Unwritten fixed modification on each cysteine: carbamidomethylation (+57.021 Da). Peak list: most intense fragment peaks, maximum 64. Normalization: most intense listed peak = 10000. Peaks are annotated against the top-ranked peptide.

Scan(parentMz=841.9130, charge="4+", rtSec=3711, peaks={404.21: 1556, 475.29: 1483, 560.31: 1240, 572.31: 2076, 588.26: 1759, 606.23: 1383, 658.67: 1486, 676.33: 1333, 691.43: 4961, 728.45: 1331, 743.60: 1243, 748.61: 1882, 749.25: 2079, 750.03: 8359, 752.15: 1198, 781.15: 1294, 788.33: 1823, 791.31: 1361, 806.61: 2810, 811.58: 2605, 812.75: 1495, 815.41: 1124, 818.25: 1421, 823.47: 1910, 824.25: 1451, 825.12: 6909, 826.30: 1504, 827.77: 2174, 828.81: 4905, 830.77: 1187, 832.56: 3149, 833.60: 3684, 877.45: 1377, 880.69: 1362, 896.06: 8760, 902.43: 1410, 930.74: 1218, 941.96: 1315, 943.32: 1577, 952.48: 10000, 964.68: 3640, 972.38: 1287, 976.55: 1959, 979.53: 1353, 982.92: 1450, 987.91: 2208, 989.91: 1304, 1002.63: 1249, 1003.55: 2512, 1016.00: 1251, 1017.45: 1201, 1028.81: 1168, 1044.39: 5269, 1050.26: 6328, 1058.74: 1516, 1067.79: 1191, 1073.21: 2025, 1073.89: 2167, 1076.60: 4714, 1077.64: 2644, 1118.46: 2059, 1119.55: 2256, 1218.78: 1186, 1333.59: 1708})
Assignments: y3+ (404.21), y4+ (475.29), y7-NH3+ (815.41), y7+ (832.56), b9+ (972.38), y9+ (1003.55), b18++ (1016.00), y10+ (1118.46), b10+ (1119.55), b11+ (1218.78), y12+ (1333.59)
Putative peptide: CLVEKGDVAFVKDQTVIQNTDGNNNEAWAK as its M+1 isotope
Est. probability: 0.75
Other candidates: CLVEKGDVAFVKDQ[+0.9840]TVIQNTDGNNNEAWAK (prob. 0.05); something else (prob. 0.20)
Observed mass: 3363.623 Da (M+1 peak)

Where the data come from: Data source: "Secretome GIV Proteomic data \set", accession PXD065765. Species of origin: Grouper iridovirus. Recorded for this sample: strain: grouper kidney (GK) cell line; material: culture supernatant (secretome); treatment: Grouper iridovirus infection; dose: MOI 0.1; time: 24 hours post infection; extract: 0.1 µm filtered, 3 kDa concentrated supernatant proteins. Digestion protease: trypsin. Which instrument and fragmentation? LTQ Orbitrap Velos and CID. Fragment tolerance: 0.5 m/z.